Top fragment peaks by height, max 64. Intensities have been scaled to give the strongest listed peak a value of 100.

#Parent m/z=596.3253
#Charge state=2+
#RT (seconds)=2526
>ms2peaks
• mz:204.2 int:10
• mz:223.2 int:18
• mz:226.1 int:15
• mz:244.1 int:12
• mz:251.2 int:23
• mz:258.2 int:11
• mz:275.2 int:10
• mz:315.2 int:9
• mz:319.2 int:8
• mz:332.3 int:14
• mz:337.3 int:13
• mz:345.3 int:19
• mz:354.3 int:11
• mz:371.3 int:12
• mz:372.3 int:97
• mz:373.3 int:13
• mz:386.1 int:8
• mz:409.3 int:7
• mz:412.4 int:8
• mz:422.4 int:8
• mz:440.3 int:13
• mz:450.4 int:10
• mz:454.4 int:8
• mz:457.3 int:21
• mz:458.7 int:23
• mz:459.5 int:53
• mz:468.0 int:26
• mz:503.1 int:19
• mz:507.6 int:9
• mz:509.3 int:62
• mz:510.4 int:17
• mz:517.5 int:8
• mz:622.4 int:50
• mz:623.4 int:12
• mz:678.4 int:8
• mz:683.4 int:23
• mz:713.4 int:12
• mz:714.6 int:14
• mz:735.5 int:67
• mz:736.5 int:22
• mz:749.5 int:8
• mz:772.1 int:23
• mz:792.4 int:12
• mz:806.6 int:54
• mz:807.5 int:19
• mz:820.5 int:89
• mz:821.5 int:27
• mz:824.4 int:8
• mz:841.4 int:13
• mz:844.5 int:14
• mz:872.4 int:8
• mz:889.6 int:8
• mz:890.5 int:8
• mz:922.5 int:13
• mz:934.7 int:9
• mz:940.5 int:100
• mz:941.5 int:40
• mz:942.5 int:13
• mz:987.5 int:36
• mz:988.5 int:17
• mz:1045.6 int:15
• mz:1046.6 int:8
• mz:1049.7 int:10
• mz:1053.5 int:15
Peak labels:
275.2: y2 +QK
372.3: y3 +P
509.3: y4 +H
622.4: y5 +L
735.5: y6 +L
806.6: y7 +A
934.7: y8 +Q
468.0: y8 2+
1049.7: y9 +D
258.2: b3 +AAD
386.1: b4 +Q
457.3: b5 +A
683.4: b7 +LL
820.5: b8 +H
459.5: b9 2+ +P
1045.6: b10 +Q
354.3: y3-H2O
440.3: b5-NH3
889.6: a9
373.3: y3 iso1
510.4: y4 iso1
623.4: y5 iso1
736.5: y6 iso1
807.5: y7 iso1
821.5: b8 iso1
1046.6: b10 iso1
Interpretation: AADQALLHPQK - near certain
Modifications: none
Elemental formula: C52H86N16O16
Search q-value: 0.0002
Species: Bdellovibrio bacteriovorus
Order not shown by the fragments: none

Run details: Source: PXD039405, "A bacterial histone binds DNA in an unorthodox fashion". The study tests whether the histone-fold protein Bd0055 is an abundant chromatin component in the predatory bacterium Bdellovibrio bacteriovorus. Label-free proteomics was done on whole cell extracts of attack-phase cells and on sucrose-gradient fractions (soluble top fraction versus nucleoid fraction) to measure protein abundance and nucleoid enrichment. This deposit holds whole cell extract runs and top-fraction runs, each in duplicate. Conditions of this sample: organism: Bdellovibrio bacteriovorus; material: cells; extract: sucrose gradient top fraction (soluble cytosolic proteins); method: LTQ Orbitrap Velos, CID, 120 min stepped gradient. Enzyme: trypsin. Fragmentation type: CID. Fragments were measured at unit resolution, so match them within 0.5 m/z.